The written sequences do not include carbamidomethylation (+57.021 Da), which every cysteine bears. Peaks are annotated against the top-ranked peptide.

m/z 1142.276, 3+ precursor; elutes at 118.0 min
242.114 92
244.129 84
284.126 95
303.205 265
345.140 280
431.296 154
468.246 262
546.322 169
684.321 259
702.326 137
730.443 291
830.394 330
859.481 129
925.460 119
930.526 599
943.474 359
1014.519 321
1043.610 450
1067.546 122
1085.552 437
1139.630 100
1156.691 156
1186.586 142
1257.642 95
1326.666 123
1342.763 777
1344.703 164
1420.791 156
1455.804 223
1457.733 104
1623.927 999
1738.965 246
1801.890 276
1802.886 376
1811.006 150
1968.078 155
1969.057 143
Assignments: [(303.205, "y3 +VGK"), (431.296, "y4 +K"), (546.322, "y5 +D"), (730.443, "y7 +AI"), (859.481, "y8 +E"), (930.526, "y9 +A"), (1043.610, "y10 +I"), (1156.691, "y11 +L"), (1342.763, "y13 +GE"), (1623.927, "y16 +PAI"), (1738.965, "y17 +D"), (1968.078, "y20 +SAA"), (702.326, "b6"), (830.394, "b7 +Q"), (943.474, "b8 +I"), (1014.519, "b9 +A"), (1085.552, "b10 +A"), (1186.586, "b11 +T"), (1257.642, "b12 +A"), (1457.733, "b14 +SI"), (1801.890, "b18"), (684.321, "b6-18"), (925.460, "b8-18"), (1067.546, "b10-18"), (1326.666, "b13-18"), (244.129, "internal-DK"), (284.126, "internal-ADP"), (345.140, "internal-SAAD"), (468.246, "internal-PAIGE"), (1802.886, "b18 isotope")]
Ranked matches:
1. EIDSKEQIAATASISAADPAIGELIAEAIDKVGK (confidence 45%)
2. EVESKEQIAATASISAADPAIGELIAEAIDKVGK (confidence 40%)
More than one sequence is compatible with the scan.
Observed mass: 3423.806 Da

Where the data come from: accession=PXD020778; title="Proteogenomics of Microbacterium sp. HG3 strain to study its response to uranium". The specimen is from Microbacterium sp. Recorded for this sample: strain: HG3. For digestion, trypsin was used. The data come from Q Exactive HF.